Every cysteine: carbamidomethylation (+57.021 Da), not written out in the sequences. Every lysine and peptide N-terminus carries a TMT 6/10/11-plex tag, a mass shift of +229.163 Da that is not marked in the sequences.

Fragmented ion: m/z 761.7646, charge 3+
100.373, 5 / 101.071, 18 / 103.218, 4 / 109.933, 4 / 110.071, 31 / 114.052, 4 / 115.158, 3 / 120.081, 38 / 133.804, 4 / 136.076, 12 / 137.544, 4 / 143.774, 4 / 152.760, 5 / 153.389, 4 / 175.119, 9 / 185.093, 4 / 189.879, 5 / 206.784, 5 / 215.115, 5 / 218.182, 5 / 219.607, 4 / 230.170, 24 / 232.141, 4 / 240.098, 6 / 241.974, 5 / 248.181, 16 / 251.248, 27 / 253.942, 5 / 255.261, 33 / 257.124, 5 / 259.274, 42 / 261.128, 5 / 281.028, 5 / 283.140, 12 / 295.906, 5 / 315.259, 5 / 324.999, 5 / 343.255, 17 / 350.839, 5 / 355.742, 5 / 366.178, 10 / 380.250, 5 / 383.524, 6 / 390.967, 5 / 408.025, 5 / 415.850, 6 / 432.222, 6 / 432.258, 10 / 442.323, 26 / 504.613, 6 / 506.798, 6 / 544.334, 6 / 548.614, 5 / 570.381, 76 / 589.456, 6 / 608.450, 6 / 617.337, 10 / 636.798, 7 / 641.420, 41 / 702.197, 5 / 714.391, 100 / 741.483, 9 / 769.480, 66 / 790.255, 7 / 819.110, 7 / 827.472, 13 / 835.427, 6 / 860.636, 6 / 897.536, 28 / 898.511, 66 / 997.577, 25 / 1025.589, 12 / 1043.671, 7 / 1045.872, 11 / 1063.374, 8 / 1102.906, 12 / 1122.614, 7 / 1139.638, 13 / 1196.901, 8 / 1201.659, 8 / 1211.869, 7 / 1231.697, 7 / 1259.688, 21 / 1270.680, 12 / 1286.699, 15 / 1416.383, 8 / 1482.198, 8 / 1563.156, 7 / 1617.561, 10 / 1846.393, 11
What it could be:
1. LVQAQQQGGFVAIPANTVGR (99%)
Monoisotopic mass: 2282.2698 Da
Precursor error: +0.9 ppm
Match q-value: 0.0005
Order not fixed by the main ion series: A15-N16, T17-V18
What each peak is:
175.119: y1
232.141: y2
432.258: y4
617.337: y6
714.391: y7
827.472: y8
898.511: y9
997.577: y10
1201.659: y12
343.255: b1
442.323: b2
570.381: b3
641.420: b4
769.480: b5
897.536: b6
1025.589: b7
1139.638: b9
1286.699: b10
215.115: y2-NH3
1122.614: b9-NH3
315.259: a1
741.483: a5
257.124: internal QQ
283.140: internal PAN
101.071: immonium Q
120.081: immonium F
230.170: intact tag

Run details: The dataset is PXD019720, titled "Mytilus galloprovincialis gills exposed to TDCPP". The sample analysed here came from Mytilus galloprovincialis. Mediterranean mussels were exposed for 7 and 28 days to seawater (control), an acetone solvent control, or 10 µg/L of the flame retardant TDCPP, and their gill proteomes were compared. Gill protein pools from the six treatments were labelled with TMT 6-plex, with one pool per treatment in each of three multiplexed experiments. Each experiment was split into eight high-pH reversed-phase fractions. Recorded for this sample: run type: fraction series; material: gills; mixed conditions: control, solvent control (acetone) and TDCPP 10 µg/L at 7 and 28 days; extract: high pH reversed-phase peptide fraction; fraction: fraction 8. The enzyme used for digestion was trypsin. The instrument in this experiment was LTQ Orbitrap Elite.